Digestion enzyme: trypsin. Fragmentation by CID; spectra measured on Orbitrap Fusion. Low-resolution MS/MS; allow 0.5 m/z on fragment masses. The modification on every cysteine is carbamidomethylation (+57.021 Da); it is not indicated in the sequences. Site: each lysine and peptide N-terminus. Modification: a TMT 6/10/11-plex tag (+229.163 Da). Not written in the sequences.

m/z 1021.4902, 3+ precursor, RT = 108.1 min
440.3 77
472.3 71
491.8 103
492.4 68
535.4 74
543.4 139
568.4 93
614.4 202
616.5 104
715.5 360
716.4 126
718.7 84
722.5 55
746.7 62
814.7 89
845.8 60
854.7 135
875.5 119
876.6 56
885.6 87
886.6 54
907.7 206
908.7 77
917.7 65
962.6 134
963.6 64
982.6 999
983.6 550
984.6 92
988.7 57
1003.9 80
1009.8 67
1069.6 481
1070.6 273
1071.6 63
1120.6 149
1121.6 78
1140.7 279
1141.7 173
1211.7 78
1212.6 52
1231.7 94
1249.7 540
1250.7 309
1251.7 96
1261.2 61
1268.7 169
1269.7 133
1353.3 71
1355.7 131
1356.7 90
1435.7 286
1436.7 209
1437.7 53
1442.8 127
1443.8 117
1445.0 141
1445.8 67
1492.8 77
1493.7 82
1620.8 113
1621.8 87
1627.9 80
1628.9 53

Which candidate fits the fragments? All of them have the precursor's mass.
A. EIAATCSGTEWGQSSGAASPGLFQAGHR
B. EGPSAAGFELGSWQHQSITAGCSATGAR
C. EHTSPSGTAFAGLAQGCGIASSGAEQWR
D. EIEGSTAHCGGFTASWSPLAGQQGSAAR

Choose A, EIAATCSGTEWGQSSGAASPGLFQAGHR.

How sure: almost certain
Ions assigned:
mz,ion
440.3,y4
568.4,y5
885.6,y8
982.6,y9
491.8,y9^2+
1069.6,y10
535.4,y10^2+
1140.7,y11
1211.7,y12
1268.7,y13
1355.7,y14
1442.8,y15
1627.9,y17
814.7,y17^2+
907.7,y18^2+
472.3,b2
543.4,b3
614.4,b4
875.5,b6
962.6,b7
1120.6,b9
1249.7,b10
1435.7,b11
1492.8,b12
1620.8,b13
854.7,b14^2+
1445.0,b27^2+
1231.7,b10-H2O
917.7,b16-H2O^2+
988.7,b18-H2O^2+
715.5,y6 or b5
876.6,b6 iso1
886.6,y8 iso1
963.6,b7 iso1
983.6,y9 iso1
1070.6,y10 iso1
1121.6,b9 iso1
1141.7,y11 iso1
1212.6,y12 iso1
1250.7,b10 iso1
1269.7,y13 iso1
1356.7,y14 iso1
1436.7,b11 iso1
1443.8,y15 iso1
1493.7,b12 iso1
1621.8,b13 iso1
1628.9,y17 iso1